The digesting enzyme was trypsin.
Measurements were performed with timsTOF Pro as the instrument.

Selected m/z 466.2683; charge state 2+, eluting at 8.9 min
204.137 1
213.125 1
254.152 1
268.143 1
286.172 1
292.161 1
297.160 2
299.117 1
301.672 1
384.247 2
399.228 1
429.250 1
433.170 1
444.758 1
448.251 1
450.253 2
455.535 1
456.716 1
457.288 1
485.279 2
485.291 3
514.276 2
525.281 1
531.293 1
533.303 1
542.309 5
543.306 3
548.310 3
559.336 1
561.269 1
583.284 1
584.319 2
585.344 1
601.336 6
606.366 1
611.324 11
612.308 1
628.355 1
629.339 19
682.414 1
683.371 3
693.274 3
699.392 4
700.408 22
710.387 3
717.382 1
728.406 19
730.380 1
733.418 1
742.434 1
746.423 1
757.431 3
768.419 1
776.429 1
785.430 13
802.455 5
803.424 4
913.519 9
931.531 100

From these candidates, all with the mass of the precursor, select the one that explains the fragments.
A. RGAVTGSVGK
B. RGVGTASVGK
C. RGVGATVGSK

Best fit: A

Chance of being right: 0.99
Assigned peaks: y2 204.137 | y6 548.310 | b5 485.279 | b6 542.309 | b7 629.339 | b8 728.406 | b9 785.430 | y3-NH3 286.172 | y5-H2O 429.250 | y8-H2O 700.408 | y9-H2O 757.431 | b3-NH3 268.143 | b6-NH3 525.281 | b7-H2O 611.324 | b7-NH3 612.308 | b8-H2O 710.387 | b9-NH3 768.419 | a5 457.288 | precursor 931.531